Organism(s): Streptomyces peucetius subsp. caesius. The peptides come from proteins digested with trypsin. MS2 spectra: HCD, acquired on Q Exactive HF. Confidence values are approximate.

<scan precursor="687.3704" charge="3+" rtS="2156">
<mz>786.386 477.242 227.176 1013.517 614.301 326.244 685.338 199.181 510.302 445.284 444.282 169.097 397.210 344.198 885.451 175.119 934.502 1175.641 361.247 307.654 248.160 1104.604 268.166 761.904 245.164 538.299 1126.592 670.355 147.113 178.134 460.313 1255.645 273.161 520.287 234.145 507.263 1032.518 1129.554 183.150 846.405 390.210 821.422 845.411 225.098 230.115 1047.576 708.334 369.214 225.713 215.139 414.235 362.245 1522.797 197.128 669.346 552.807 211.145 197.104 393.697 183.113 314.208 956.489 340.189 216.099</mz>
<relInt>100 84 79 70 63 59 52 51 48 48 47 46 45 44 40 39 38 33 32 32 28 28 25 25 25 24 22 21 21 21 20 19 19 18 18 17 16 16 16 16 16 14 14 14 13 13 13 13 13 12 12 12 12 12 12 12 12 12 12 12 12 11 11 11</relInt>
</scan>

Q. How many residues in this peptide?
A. 21 residues in total.

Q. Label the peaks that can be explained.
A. 169.097 int(PA); 175.119 y1; 197.104 int(SH-CO); 199.181 a2; 216.099 int(SAG); 225.098 int(SH); 227.176 b2; 268.166 int(PAV); 307.654 y6^2; 314.208 b3; 390.210 y4; 393.697 y8^2; 397.210 int(PAVE); 477.242 y5; 507.263 y11^2; 510.302 a5; 520.287 b5-H2O; 538.299 b5; 552.807 b11^2; 614.301 y6; 669.346 y14-NH3^2; 685.338 y7; 761.904 y16^2; 786.386 y8; 821.422 y17-H2O^2; 885.451 y9; 934.502 b9; 956.489 y10; 1013.517 y11; 1047.576 b10; 1104.604 b11; 1126.592 y12; 1175.641 b12; 1255.645 y13; 1522.797 y16

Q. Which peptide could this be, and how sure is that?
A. LLSSHPAVEIGAVTAHSSAGR
ID confidence: near certain, 99%

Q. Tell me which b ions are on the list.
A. b2, b3, b5, b9, b10, b11 and b12.